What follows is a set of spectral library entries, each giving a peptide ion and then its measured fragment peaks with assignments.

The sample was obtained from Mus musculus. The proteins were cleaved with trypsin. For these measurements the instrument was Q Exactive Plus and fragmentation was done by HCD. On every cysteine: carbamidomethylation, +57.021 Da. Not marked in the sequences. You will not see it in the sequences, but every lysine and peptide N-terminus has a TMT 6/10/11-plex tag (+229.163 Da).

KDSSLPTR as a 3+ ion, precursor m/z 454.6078
mz[1051.569]=73
mz[1047.551]=97
mz[1046.557]=27
mz[1045.556]=24
mz[833.472]=46
mz[832.472]=27
mz[806.486]=55
mz[805.478]=22
mz[775.388]=77 y7
mz[758.359]=23 y7-NH3
mz[754.414]=22
mz[660.366]=403 y6
mz[642.354]=21 y6-H2O
mz[617.844]=21
mz[603.849]=527
mz[602.845]=498
mz[602.346]=274
mz[595.338]=64
mz[594.345]=108
mz[585.345]=29 b7-H2O 2+
mz[581.837]=69
mz[580.357]=41
mz[573.332]=68 y5
mz[572.339]=24
mz[567.328]=58
mz[566.828]=55
mz[547.336]=73
mz[544.328]=75
mz[543.829]=53 b6 2+
mz[495.304]=571 b5 2+
mz[486.300]=103 y4
mz[481.306]=515
mz[480.803]=25
mz[477.321]=74
mz[472.300]=22
mz[466.300]=55
mz[448.606]=108 prec-H2O 3+
mz[439.931]=125
mz[438.762]=602 b4 2+
mz[438.262]=70
mz[429.756]=66 b4-H2O 2+
mz[429.300]=21
mz[428.305]=50
mz[424.764]=356
mz[423.756]=67
mz[422.269]=47
mz[415.758]=63
mz[410.294]=96
mz[395.245]=152 b3 2+
mz[381.246]=26
mz[376.899]=62
mz[376.274]=96
mz[373.218]=171 y3
mz[369.244]=84
mz[358.888]=61
mz[356.192]=347 y3-NH3
mz[351.730]=800 b2 2+
mz[351.228]=57
mz[344.213]=21
mz[340.878]=170
mz[338.881]=23
mz[338.181]=26
mz[330.269]=21
mz[315.738]=151
mz[313.185]=26
mz[308.172]=91
mz[303.222]=25
mz[302.729]=22
mz[294.216]=62 b1 2+
mz[280.219]=149
mz[272.181]=47
mz[259.139]=67 y2-NH3
mz[255.144]=24
mz[248.180]=130
mz[247.196]=66
mz[230.169]=999 whole tag
mz[229.166]=24
mz[226.118]=21
mz[217.117]=21
mz[216.133]=71
mz[211.107]=66
mz[199.107]=87
mz[188.159]=99
mz[186.152]=24
mz[183.112]=104
mz[176.159]=75
mz[175.156]=22
mz[175.118]=888 y1
mz[173.149]=47
mz[171.112]=135
mz[158.092]=246 y1-NH3
mz[157.108]=26 y1-H2O
mz[155.117]=78
mz[136.075]=61
mz[125.107]=22
mz[116.070]=101
mz[115.087]=108
mz[112.087]=114 Imm-R-NH3
mz[110.071]=145
mz[107.967]=64
Posterior probability: 99%

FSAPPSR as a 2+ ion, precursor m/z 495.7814
mz[833.429]=318
mz[832.429]=160
mz[819.412]=21
mz[815.408]=41
mz[789.446]=39
mz[761.393]=114
mz[760.371]=62
mz[705.367]=172
mz[703.350]=41
mz[664.926]=46
mz[664.430]=22
mz[648.347]=68
mz[632.360]=53 b4
mz[614.325]=146 y6
mz[590.289]=20
mz[583.339]=39
mz[572.362]=52
mz[555.345]=188
mz[535.308]=839 b3
mz[527.294]=60 y5
mz[517.297]=72 b3-H2O
mz[508.287]=46
mz[507.313]=159 a3
mz[488.264]=100
mz[486.778]=153 prec-H2O 2+
mz[484.269]=36
mz[477.245]=21
mz[476.316]=20
mz[473.327]=68
mz[471.314]=23
mz[467.267]=36
mz[464.270]=331 b2
mz[456.254]=210 y4
mz[442.778]=114
mz[439.230]=403 y4-NH3
mz[436.276]=53 a2
mz[421.220]=22
mz[418.249]=21
mz[417.187]=39
mz[409.219]=36
mz[396.223]=131
mz[392.193]=44
mz[377.238]=108 b1
mz[377.194]=73
mz[376.275]=51
mz[376.197]=128
mz[360.059]=66
mz[359.205]=42 y3
mz[349.243]=88 a1
mz[342.234]=19
mz[342.177]=177 y3-NH3
mz[328.218]=21
mz[322.187]=82
mz[320.171]=17
mz[316.684]=91
mz[313.206]=42
mz[305.160]=96
mz[301.243]=57
mz[300.155]=77
mz[299.171]=118
mz[292.194]=115
mz[285.211]=17
mz[282.145]=46 internal PPS
mz[280.220]=17
mz[276.182]=36
mz[248.181]=156
mz[245.124]=17 y2-NH3
mz[235.173]=44
mz[234.170]=43
mz[230.170]=999 whole tag
mz[227.114]=18
mz[207.113]=64
mz[203.183]=86
mz[202.179]=63
mz[202.118]=40
mz[201.172]=37
mz[195.113]=21
mz[190.098]=39
mz[188.160]=134
mz[186.153]=60
mz[185.092]=37
mz[184.108]=40
mz[176.160]=76
mz[175.156]=55
mz[175.119]=825 y1
mz[173.149]=49
mz[169.097]=18
mz[159.100]=68
mz[159.092]=55
mz[158.092]=228 y1-NH3
mz[157.108]=54 y1-H2O
mz[136.076]=18
mz[120.081]=133 Imm-F
mz[116.071]=67
mz[115.116]=23
mz[115.087]=65
mz[114.119]=42
mz[112.087]=114 Imm-R-NH3
mz[110.072]=240
mz[100.087]=17
Posterior probability: 90%